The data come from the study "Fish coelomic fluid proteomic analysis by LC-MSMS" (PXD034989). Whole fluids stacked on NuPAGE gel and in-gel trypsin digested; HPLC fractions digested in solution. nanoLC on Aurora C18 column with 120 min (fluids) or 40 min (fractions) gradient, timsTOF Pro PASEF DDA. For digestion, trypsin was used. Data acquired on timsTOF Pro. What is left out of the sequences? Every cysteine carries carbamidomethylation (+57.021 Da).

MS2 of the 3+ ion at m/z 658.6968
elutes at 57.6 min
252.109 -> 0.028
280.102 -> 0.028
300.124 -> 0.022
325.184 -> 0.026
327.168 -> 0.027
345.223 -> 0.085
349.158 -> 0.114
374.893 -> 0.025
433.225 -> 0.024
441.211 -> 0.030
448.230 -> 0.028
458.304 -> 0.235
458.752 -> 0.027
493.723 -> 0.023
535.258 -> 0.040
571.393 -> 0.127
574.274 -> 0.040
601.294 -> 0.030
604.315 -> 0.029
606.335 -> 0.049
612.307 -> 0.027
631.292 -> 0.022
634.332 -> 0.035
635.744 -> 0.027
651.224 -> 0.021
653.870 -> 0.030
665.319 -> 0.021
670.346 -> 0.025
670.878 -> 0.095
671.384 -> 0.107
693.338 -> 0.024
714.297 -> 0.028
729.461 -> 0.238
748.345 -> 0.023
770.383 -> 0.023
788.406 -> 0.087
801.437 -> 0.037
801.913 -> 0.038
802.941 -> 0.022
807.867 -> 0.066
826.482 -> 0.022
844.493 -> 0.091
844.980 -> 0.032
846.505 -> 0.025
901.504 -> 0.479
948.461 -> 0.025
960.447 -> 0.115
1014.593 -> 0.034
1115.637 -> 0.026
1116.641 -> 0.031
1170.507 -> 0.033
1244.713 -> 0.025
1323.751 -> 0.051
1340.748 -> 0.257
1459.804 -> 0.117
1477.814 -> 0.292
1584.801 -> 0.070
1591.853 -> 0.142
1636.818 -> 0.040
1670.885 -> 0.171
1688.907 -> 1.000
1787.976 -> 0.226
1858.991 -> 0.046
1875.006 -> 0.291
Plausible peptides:
- VSVPNHPQTLGDASLIVAR, 0.99
Molecular formula: C86H144N26O27
Theoretical neutral mass: 1973.0694 Da
Mass error: -0.4 ppm
Matched intensity: 78%
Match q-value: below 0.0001
Observed mass: 1973.069 Da
Order not shown by the fragments: P7-Q8, A13-S14, V17-R19
Matched peaks:
252.109 -> 0.028 (internal NH)
280.102 -> 0.028 (n/a)
300.124 -> 0.022 (n/a)
325.184 -> 0.026 (n/a)
327.168 -> 0.027 (internal PQT)
345.223 -> 0.085 (y3)
349.158 -> 0.114 (internal PNH)
374.893 -> 0.025 (n/a)
433.225 -> 0.024 (n/a)
441.211 -> 0.030 (n/a)
448.230 -> 0.028 (internal VPNH)
458.304 -> 0.235 (y4)
458.752 -> 0.027 (n/a)
493.723 -> 0.023 (n/a)
535.258 -> 0.040 (n/a)
571.393 -> 0.127 (y5)
574.274 -> 0.040 (internal PNHPQ)
601.294 -> 0.030 (n/a)
604.315 -> 0.029 (n/a)
606.335 -> 0.049 (a6)
612.307 -> 0.027 (n/a)
631.292 -> 0.022 (n/a)
634.332 -> 0.035 (b6)
635.744 -> 0.027 (n/a)
651.224 -> 0.021 (n/a)
653.870 -> 0.030 (n/a)
665.319 -> 0.021 (n/a)
670.346 -> 0.025 (n/a)
670.878 -> 0.095 (y13 2+)
671.384 -> 0.107 (y13 2+ iso1)
693.338 -> 0.024 (b14-H2O 2+)
714.297 -> 0.028 (n/a)
729.461 -> 0.238 (y7)
748.345 -> 0.023 (n/a)
770.383 -> 0.023 (n/a)
788.406 -> 0.087 (n/a)
801.437 -> 0.037 (n/a)
801.913 -> 0.038 (n/a)
802.941 -> 0.022 (n/a)
807.867 -> 0.066 (n/a)
826.482 -> 0.022 (y8-H2O)
844.493 -> 0.091 (y8)
844.980 -> 0.032 (n/a)
846.505 -> 0.025 (n/a)
901.504 -> 0.479 (y9)
948.461 -> 0.025 (n/a)
960.447 -> 0.115 (n/a)
1014.593 -> 0.034 (y10)
1115.637 -> 0.026 (y11)
1116.641 -> 0.031 (y11 iso1)
1170.507 -> 0.033 (n/a)
1244.713 -> 0.025 (n/a)
1323.751 -> 0.051 (n/a)
1340.748 -> 0.257 (y13)
1459.804 -> 0.117 (y14-H2O)
1477.814 -> 0.292 (y14)
1584.801 -> 0.070 (n/a)
1591.853 -> 0.142 (y15)
1636.818 -> 0.040 (n/a)
1670.885 -> 0.171 (y16-H2O)
1688.907 -> 1.000 (y16)
1787.976 -> 0.226 (y17)
1858.991 -> 0.046 (n/a)
1875.006 -> 0.291 (y18)